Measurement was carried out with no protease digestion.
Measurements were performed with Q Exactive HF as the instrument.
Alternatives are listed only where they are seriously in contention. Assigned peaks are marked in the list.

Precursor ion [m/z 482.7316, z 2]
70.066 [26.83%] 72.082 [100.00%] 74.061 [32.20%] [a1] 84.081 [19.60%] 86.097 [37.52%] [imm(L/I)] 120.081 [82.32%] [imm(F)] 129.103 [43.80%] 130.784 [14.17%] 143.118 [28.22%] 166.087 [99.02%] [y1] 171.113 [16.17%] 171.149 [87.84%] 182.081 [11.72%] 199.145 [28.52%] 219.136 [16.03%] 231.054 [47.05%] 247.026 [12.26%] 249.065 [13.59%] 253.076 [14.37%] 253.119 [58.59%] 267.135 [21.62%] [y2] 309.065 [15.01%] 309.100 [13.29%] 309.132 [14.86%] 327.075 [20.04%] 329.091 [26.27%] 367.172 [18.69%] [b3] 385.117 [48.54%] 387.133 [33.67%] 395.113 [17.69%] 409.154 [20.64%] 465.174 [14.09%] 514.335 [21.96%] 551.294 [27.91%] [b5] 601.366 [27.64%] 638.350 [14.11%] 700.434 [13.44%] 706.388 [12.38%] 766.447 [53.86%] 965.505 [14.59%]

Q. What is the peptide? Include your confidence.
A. TQHLAM[+15.9949]TF
Assignment confidence: 0.99
Other candidates: n/a

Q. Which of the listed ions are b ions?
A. b3 and b5.

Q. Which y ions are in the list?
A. y1 and y2.

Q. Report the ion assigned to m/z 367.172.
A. It is b3 at m/z 367.172: the first 3 residues (TQH), charge 1+.

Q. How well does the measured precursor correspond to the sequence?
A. Calculated m/z 482.7315 implies an error of +0.3 ppm.